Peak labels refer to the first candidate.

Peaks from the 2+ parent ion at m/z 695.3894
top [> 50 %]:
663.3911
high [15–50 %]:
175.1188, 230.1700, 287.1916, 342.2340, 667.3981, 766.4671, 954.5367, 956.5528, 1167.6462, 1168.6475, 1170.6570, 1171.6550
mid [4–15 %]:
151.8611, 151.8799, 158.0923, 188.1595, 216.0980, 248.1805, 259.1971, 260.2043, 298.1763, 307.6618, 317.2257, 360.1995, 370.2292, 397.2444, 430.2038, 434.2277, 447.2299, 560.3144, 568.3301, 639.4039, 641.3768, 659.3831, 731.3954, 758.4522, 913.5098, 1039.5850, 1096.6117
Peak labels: 175.1188 (y1 +R) | 360.1995 (y3 +QG) | 447.2299 (y4 +S) | 560.3144 (y5 +I) | 659.3831 (y6 +V) | 758.4522 (y7 +V) | 956.5528 (y9 +PT) | 287.1916 (b1 +(tmt)-G) | 434.2277 (b2 +M(ox)) | 731.3954 (b5 +PTV) | 158.0923 (y1-NH3) | 430.2038 (y4-NH3) | 641.3768 (y6-H2O) | 1039.5850 (y10-CH4SO) | 370.2292 (b2-CH4SO) | 568.3301 (b4-CH4SO) | 667.3981 (b5-CH4SO) | 766.4671 (b6-CH4SO) | 259.1971 (a1) | 663.3911 (precursor-CH4SO++) | 298.1763 (PTV internal) | 397.2444 (PTVV internal) | 230.1700 (whole tag)
Match: (tmt)-GM(ox)PTVVISQGR
Probability correct: 99%
Chemical formula: C56[13C]4H105N16[15N]O18S; Share of listed intensity explained: 65%; Backbone bonds with an ion: 8 of 10; Protein: Dihydropyrimidinase-related protein 4 (Dpysl4, Q62951); Location: 433-443; Measured neutral mass: 1388.764 Da

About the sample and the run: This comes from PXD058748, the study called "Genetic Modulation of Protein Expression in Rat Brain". The sample was sourced from Rattus norvegicus. Recorded for this sample: material: whole brain. Protease: trypsin. Tandem mass spectra were obtained on Orbitrap Fusion by means of HCD fragmentation.